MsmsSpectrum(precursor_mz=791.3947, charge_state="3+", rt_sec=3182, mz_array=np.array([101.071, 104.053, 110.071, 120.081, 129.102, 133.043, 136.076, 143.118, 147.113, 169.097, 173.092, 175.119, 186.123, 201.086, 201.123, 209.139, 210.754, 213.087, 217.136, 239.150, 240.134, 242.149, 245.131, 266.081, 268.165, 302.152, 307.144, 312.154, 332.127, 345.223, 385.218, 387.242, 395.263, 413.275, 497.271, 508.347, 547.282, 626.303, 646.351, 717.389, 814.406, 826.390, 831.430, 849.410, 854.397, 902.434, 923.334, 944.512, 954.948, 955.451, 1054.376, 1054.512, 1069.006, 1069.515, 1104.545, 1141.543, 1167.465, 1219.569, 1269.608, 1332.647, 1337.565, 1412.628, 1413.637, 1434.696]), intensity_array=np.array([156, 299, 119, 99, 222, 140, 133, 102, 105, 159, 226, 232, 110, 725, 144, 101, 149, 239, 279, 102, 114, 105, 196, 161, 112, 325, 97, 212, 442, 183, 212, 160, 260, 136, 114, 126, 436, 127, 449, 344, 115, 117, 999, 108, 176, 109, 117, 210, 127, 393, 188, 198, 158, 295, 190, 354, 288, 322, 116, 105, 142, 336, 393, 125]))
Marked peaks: 175.119 (y1 +R), 345.223 (y3 +VA), 547.282 (y5 +SD), 646.351 (y6 +V), 717.389 (y7 +A), 831.430 (y8 +N), 944.512 (y9 +I), 1104.545 (y10 +C(+57.02)), 1219.569 (y11 +D), 1332.647 (y12 +L), 902.434 (y16++), 385.218 (b3 +QKQ), 826.390 (b7), 814.406 (y8-NH3), 239.150 (b2-H2O), 240.134 (b2-NH3), 120.081 (b2-H2O++), 626.303 (b11-NH3++), 101.071 (a1), 133.043 (immonium C(cam))
Likeliest peptide: QKQPSPC(+57.02)LTLDC(+57.02)INAVSDVAR
Reliability: almost certain, 99%
Modifications: carbamidomethylation on C7 and carbamidomethylation on C12
Matched intensity: 34%
Cleavages seen: 13 of 20
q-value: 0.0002
Measured neutral mass: 2371.162 Da
Order taken from the database: Q1-Q3, P4-S5, P6-C7, L8-T9, S17-D18, V19-A20

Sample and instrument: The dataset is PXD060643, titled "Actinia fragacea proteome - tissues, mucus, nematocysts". Source organism: Actinia fragacea. Sample details: extract: SDT buffer protein extract, trypsin digest. The digesting enzyme was trypsin. The data come from Q Exactive HF.